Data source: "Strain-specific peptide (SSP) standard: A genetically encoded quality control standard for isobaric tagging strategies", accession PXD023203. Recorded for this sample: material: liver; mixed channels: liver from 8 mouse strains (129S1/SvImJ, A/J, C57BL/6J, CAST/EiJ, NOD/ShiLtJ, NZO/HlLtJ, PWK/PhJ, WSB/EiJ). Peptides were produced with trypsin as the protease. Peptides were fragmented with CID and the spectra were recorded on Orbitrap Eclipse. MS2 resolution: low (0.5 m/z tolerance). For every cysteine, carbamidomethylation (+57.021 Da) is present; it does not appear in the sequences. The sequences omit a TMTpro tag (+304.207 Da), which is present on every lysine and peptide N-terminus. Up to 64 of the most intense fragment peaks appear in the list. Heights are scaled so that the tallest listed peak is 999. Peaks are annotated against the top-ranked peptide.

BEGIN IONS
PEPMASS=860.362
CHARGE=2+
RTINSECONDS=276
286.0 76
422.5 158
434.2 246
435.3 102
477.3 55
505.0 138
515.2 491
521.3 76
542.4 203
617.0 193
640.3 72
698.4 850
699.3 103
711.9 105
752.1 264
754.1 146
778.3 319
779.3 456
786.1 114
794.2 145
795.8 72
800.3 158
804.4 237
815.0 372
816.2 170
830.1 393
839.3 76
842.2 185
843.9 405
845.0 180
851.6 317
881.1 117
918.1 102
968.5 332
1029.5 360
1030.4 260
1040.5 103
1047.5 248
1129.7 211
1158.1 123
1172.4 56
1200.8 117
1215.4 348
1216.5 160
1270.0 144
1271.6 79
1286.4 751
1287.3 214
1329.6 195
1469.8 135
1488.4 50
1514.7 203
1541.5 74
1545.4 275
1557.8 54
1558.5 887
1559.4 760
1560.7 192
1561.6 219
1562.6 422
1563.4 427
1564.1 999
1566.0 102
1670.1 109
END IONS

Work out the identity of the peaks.
794.2 (y7), 881.1 (y8), 968.5 (y9), 1215.4 (y11), 1286.4 (y12), 434.2 (b1), 505.0 (b2), 752.1 (b4), 839.3 (b5), 1040.5 (b7), 1271.6 (b9), 1488.4 (b11), 1545.4 (b12), 477.3 (a2), 1172.4 (a8), 851.6 (parent-H2O 2+), 1216.5 (y11 iso1), 1287.3 (y12 iso1)

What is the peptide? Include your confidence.
EASCSSNCAGCGR
Match probability: 99%

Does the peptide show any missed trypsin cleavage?
The peptide contains none.

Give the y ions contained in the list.
y7, y8, y9, y11 and y12.